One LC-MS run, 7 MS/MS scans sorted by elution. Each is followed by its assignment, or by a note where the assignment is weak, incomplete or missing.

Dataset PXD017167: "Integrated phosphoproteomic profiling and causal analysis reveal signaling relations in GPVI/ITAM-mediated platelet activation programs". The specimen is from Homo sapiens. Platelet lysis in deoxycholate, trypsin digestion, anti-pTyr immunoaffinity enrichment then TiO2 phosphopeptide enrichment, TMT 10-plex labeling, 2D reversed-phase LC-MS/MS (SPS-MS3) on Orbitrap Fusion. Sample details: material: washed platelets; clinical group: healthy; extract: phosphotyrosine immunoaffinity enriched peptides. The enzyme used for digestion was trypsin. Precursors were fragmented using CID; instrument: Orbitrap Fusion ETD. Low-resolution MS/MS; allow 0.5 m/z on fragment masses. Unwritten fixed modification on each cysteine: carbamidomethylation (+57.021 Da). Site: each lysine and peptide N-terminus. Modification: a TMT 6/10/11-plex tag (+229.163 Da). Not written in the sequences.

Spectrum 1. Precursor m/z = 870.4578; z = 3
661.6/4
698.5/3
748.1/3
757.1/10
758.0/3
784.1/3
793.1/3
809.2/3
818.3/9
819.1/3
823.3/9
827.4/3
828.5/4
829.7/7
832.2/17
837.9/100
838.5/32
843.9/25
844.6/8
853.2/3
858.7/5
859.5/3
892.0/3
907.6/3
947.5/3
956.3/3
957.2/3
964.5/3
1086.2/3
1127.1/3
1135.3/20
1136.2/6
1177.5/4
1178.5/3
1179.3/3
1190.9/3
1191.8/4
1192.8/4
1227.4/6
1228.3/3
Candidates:
#1 NQETY[+79.9663]ETLKHEKPPQ - 0.50
#2 NQET[+79.9663]YETLKHEKPPQ - 0.25
#3 NQETYET[+79.9663]LKHEKPPQ - 0.15
From protein: High affinity immunoglobulin epsilon receptor subunit gamma (FCER1G, P30273)
Observed mass: 2608.352 Da
Peak assignments under the best match:
ion	m/z
b12^2+	1135.3
b12^3+	757.1
b9^2+	823.3
y7^2+	661.6
y4	698.5
y6	964.5
b10^2+	892.0
y5	827.4

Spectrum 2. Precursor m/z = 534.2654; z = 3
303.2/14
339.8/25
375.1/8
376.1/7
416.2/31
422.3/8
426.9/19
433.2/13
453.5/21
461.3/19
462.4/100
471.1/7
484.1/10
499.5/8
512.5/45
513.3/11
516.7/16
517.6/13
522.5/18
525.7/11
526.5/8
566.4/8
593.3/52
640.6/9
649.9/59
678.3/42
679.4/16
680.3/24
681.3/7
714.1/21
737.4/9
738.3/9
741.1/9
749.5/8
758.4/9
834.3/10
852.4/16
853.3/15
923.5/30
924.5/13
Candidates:
#1 YAESGDAFDIQR - 0.99
Monoisotopic mass: 1599.7732 Da
Intensity explained: 66%
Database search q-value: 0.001
From protein: Thromboxane-A synthase (TBXAS1, P24557)
Observed mass: 1599.774 Da
Peak assignments:
ion	m/z
b7^2+	462.4
b10^2+	649.9
b3 or b9^2+	593.3
y5	678.3
y3	416.2
b7	923.5
y5^2+	339.8
b4	680.3
b11^2+	714.1
y8^2+	461.3
b6^2+	426.9
b6	852.4
y5 iso1	679.4
y2	303.2
b7 iso1	924.5
b5	737.4
y6^2+	375.1
y6	749.5
b4 iso1	681.3

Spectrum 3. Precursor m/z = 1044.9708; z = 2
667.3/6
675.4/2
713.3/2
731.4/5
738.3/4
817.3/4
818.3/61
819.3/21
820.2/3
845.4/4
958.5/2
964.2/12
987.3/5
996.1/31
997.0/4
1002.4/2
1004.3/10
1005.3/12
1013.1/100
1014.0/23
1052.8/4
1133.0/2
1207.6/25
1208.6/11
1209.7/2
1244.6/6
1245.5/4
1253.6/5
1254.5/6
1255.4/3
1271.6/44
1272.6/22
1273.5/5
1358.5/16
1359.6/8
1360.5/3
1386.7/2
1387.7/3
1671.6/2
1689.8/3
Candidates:
#1 MY[+79.9663]VDPSEINPSM[+15.9949]PQR - 0.99
Monoisotopic mass: 2087.9260 Da
Intensity explained: 45%
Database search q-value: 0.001
From protein: 1-phosphatidylinositol 4,5-bisphosphate phosphodiesterase gamma-2 (PLCG2, P16885)
Observed mass: 2087.927 Da
Peak assignments:
ion	m/z
b4	818.3
y11	1271.6
y11 iso1	1272.6
b4 iso1	819.3
b9	1358.5
b9 iso1	1359.6
b8	1244.6
y11-NH3	1254.5
y11-H2O	1253.6
y6	731.4
b8 iso1	1245.5
y7	845.4
y11-NH3 iso1	1255.4
b12	1689.8
b12-H2O	1671.6
y12	1386.7
a3	675.4
b6	1002.4
y8	958.5
y6-H2O	713.3

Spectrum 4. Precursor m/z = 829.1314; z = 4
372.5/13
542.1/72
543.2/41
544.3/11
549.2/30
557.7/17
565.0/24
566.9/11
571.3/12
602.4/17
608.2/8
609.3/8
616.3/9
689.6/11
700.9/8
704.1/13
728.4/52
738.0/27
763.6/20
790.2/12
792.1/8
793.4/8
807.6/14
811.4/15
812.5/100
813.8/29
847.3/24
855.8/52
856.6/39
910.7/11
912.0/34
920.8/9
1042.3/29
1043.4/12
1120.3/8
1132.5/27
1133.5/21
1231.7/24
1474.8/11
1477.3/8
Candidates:
#1 EALPM[+15.9949]DTEVY[+79.9663]ESPY[+79.9663]ADPEEIRPK - 0.80
#2 EALPM[+15.9949]DTEVYES[+79.9663]PY[+79.9663]ADPEEIRPK - 0.05
From protein: Tyrosine-protein kinase SYK (SYK, P43405)
Observed mass: 3312.496 Da
Peak assignments under the best match:
ion	m/z
y11^2+	812.5
y11^3+	542.1
y12^2+	855.8
y15^3+	728.4
y7^2+	549.2
y14^2+ or b15-H2O^2+	1042.3
b10^2+	738.0
b8	1132.5
b9	1231.7
b8 iso1	1133.5
b10	1474.8
b8^2+	566.9
b9^2+	616.3
y13^2+	920.8
b11-H2O^2+	793.4

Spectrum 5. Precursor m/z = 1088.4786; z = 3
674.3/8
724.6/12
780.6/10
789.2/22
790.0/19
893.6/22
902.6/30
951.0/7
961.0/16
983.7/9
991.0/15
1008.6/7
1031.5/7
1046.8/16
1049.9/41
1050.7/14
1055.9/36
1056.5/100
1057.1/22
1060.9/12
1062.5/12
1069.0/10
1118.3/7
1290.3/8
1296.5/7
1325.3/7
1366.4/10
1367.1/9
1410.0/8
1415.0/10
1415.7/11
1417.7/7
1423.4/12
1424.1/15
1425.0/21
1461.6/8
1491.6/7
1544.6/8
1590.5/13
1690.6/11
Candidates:
#1 AELSYRGPVSGTEPEPVY[+79.9663]SMEAADY[+79.9663]R - 0.75
#2 AELSYRGPVSGTEPEPVYS[+79.9663]MEAADY[+79.9663]R - 0.15
#3 anything else - 0.10
From protein: Src substrate cortactin (CTTN, Q14247)
Observed mass: 3262.414 Da
Peak assignments under the best match:
ion	m/z
b13^2+	789.2
b24^2+	1424.1
b17-H2O^2+	991.0
y12	1590.5
b12^2+	724.6
b24-H2O^2+ or b24-NH3^2+	1415.0
b23^2+	1366.4
y11	1461.6
y24^2+	1417.7
y17^2+	1031.5

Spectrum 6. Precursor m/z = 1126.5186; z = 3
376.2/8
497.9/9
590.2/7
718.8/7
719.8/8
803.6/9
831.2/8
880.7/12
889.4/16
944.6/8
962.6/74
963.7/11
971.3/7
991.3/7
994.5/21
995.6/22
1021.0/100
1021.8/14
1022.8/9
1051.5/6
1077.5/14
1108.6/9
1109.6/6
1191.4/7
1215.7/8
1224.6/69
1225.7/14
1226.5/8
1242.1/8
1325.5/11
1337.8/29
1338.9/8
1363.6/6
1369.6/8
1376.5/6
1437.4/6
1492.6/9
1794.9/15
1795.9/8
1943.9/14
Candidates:
#1 SVY[+79.9663]DGPEQEEYSTFVIDDPQETYK - 0.55
#2 SVYDGPEQEEY[+79.9663]STFVIDDPQETYK - 0.30
#3 anything else - 0.15
From protein: Ras GTPase-activating protein 3 (RASA3, Q14644)
Observed mass: 3376.534 Da
Peak assignments under the best match:
ion	m/z
b15^2+	1021.0
b14-H2O^2+	962.6
y8	1224.6
y9	1337.8
y6	994.5
b13	1794.9
b16^2+	1077.5
b23-H2O^2+	1492.6
y6^2+	497.9
y9 iso1	1338.9
y1	376.2
b21^2+	1369.6
b13 iso1	1795.9
b5	831.2
y10^2+	718.8
b14^2+	971.3

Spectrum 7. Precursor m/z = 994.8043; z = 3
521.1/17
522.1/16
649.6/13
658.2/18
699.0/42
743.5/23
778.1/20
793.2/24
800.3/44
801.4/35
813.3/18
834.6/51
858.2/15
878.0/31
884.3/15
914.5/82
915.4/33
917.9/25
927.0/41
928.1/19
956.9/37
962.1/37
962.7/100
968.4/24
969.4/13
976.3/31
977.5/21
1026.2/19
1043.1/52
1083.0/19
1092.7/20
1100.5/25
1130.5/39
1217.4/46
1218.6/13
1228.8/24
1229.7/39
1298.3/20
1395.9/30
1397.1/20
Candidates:
#1 GLISEEELGASVAS[+79.9663]LSSENPY[+79.9663]ATIR - 0.35
#2 GLIS[+79.9663]EEELGASVASLSSENPY[+79.9663]ATIR - 0.35
#3 GLISEEELGAS[+79.9663]VASLSSENPY[+79.9663]ATIR - 0.20
#4 anything else - 0.10
From protein: Platelet endothelial aggregation receptor 1 (PEAR1, Q5VY43)
Observed mass: 2981.391 Da
Peak assignments under the best match:
ion	m/z
y7	914.5
b19-H3PO4^2+ or y8	1043.1
y14^2+ or b15-H3PO4^2+	834.6
y10	1217.4
y6	800.3
b12-H2O^2+	699.0
b16^2+	927.0
y9	1130.5
parent-H3PO4^3+	962.1
y7 iso1	915.4
y15^2+ or b16-H3PO4^2+	878.0
b8	1100.5
b16-H2O^2+	917.9
b10	1228.8
b13^2+	743.5
b14-H3PO4^2+	778.1
b19-H2O^2+	1083.0
b18-H2O^2+ or y8-NH3	1026.2
b6	858.2